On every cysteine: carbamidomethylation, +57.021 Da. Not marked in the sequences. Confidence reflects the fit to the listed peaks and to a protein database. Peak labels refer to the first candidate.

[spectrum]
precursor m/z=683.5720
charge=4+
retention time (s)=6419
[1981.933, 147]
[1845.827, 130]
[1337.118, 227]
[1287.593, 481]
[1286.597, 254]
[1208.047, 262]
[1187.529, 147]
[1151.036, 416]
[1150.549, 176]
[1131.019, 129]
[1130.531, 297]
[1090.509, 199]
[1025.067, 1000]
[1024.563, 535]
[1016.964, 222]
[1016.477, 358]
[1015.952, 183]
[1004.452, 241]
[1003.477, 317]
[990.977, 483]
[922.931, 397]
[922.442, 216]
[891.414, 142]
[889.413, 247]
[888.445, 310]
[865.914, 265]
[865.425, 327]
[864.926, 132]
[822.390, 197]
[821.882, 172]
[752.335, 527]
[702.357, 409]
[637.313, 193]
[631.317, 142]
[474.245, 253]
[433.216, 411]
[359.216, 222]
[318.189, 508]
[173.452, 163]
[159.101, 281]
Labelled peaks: 752.335 [z6], 318.189 [c3], 990.977 [c18^2], 1287.593 [c23^2], 433.216 [c4], 702.357 [c7], 922.931 [z15^2], 1003.477 [c10], 888.445 [c9], 159.101 [z1], 1208.047 [z21^2], 474.245 [z4], 359.216 [z3], 922.442 [c17^2], 1090.509 [c11], 822.390 [z13^2 isotope], 637.313 [z5], 1015.952 [z17^2], 1150.549 [z20^2], 821.882 [z13^2], 1187.529 [c21^2], 631.317 [c6], 864.926 [c16^2], 1845.827 [z15+1]
First choice: SGRDTPASVDSIPLEWDHDYDLSR, 99%
Mods: none
Formula: C117H175N33O43
Theoretical neutral mass: 2730.2522 Da
Precursor mass error: +2.5 ppm
Explained intensity: 58%
Bond coverage: 14 of 23
Residues whose order the peaks leave open: S1-R3, T5-P6, S8-V9, I12-W16, L22-S23

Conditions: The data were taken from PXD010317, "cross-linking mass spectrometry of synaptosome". The material is from Mus musculus. Cross-linking mass spectrometry with the MS-cleavable cross-linker DSSO was used to map protein-protein interactions and complex architecture in synaptosome and microsome fractions from mouse hippocampus and cerebellum. Each preparation was fractionated by strong cation exchange and the later, higher-charged fractions were analysed by LC-MS. Experimental condition: run type: fraction series; strain: C57BL/6; material: cerebellum; extract: synaptosome fraction; treatment: DSSO cross-linking; fraction: SCX fraction 17. Cleavage enzyme: trypsin. Acquisition details: instrument LTQ Orbitrap Elite, fragmentation ETD.